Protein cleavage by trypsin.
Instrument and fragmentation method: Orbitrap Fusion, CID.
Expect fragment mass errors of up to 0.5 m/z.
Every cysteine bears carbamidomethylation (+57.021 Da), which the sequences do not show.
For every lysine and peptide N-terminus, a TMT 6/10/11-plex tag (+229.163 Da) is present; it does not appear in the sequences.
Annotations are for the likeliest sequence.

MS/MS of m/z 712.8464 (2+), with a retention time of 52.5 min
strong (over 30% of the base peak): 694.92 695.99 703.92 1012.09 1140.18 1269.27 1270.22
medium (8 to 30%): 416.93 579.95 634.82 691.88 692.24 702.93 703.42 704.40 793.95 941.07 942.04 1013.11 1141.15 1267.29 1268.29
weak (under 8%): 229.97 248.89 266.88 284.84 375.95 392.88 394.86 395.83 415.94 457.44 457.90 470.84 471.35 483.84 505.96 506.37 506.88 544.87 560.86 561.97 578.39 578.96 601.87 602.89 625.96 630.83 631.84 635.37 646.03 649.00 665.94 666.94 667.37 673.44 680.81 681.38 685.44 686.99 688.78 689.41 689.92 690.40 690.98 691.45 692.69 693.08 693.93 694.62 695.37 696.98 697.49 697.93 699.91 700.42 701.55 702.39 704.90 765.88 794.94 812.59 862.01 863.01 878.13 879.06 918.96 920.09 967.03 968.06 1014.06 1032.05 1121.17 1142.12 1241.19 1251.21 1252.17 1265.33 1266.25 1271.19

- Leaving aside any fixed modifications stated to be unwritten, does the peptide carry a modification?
  Modifications to report: none.

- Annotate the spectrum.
  284.84 y2; 392.88 b1; 394.86 y3-H2O; 395.83 y3-NH3; 483.84 y4; 505.96 b2; 665.94 b3; 703.92 precursor-H2O^2; 793.95 b4; 794.94 b4+i; 918.96 y7; 920.09 y7+i; 941.07 b5; 942.04 b5+i; 1012.09 b6; 1013.11 b6+i; 1032.05 y8; 1140.18 b7; 1141.15 b7+i; 1251.21 b8-H2O; 1269.27 b8; 1270.22 b8+i

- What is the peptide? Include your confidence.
  YICQFAQEH
Probability: 0.99
Next best: none in contention

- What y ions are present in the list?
  y2, y4, y7 and y8.

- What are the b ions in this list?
  b1, b2, b3, b4, b5, b6, b7 and b8.

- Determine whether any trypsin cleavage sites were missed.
  None present.